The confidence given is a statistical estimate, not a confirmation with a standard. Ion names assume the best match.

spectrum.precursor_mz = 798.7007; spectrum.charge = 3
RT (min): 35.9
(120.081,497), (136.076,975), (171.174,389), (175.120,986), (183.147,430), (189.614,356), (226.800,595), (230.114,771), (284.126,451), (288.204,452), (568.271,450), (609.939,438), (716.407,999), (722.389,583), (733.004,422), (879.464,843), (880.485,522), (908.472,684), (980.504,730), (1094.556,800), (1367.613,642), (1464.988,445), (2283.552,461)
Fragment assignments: y1 +R at 175.12, y2 +I at 288.20, y6 at 716.41, y7 +Y at 879.46, y8 +T at 980.50, y9 +N at 1094.56, internal-PDA at 284.13, immonium Y at 136.08
Leading candidate: GDSNEPDATLDNANTYNSNLIR - very likely
Precursor error: +3.0 ppm | Intensity explained: 45% | Source protein: glucan endo-1,3-beta-D-glucosidase (OLEA9_A090031, A0A8S0V2W1) | Residues: 270-291 | Taxon: Olea europaea | Neutral mass: 2393.080 Da | Residues the ladder does not order: G1-A13, N17-L20

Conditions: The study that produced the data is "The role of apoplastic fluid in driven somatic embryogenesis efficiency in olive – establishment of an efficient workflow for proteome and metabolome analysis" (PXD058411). organism=Olea europaea subsp. europaea. The study develops a workflow to analyse proteins and metabolites secreted by olive embryogenic cultures into their liquid conditioned medium, to explore factors affecting somatic embryogenesis competence. Secreted proteins were concentrated by lyophilization, precipitated, and identified by LC-MS/MS, while metabolites were profiled by NMR against fresh control medium. Conditioned medium centrifuged, filtered (0.45/0.22 µm), lyophilized, TCA/acetone precipitated (or loaded directly), S-Trap trypsin digestion, C18 StageTip cleanup; nanoLC on 50 cm C18, 90 min gradient, Orbitrap Exploris 240 positive DDA top20 HCD. Sample conditions: strain: cultivar Galega vulgar, embryogenic line; material: conditioned culture medium (secretome). Digest: trypsin. Mass spectrometer: Orbitrap Exploris 240.